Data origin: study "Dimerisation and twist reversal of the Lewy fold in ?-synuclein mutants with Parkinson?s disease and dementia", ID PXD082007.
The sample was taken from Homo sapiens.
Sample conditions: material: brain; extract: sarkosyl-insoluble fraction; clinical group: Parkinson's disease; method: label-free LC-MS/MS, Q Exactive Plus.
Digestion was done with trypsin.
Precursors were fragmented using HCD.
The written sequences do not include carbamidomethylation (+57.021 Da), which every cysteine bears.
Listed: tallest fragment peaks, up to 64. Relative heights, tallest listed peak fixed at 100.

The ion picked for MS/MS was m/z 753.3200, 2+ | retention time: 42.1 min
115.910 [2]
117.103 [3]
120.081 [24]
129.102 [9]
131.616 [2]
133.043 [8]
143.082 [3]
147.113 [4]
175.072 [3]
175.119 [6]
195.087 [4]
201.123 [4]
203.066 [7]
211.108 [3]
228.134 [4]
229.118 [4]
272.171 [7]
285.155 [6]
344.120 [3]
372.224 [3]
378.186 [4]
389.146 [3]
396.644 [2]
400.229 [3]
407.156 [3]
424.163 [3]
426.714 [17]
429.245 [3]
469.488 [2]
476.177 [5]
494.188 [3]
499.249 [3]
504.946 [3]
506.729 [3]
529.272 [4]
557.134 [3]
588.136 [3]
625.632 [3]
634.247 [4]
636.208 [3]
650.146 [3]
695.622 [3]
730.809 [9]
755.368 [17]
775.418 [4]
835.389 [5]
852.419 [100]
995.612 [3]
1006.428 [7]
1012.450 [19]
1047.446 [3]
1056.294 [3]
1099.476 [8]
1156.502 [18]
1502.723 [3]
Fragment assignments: 175.119: y1, 272.171: y2, 400.229: y3, 529.272: y4, 755.368: y6, 378.186: y6++, 852.419: y7, 426.714: y7++, 1012.450: y8, 506.729: y8++, 1099.476: y9, 1156.502: y10, 203.066: b2, 407.156: b4, 494.188: b5, 835.389: y7-NH3, 389.146: b4-H2O, 476.177: b5-H2O, 636.208: b6-H2O, 175.072: a2, 120.081: immonium F, 133.043: immonium C(cam)
Suggested sequence: SDFGSCPPEEQPR
Probability correct: 0.99
Calculated mass: 1504.6253 Da; Bonds covered: 10 of 12; Source protein: Esterase OVCA2 (OVCA2, Q8WZ82); Taxon: Homo sapiens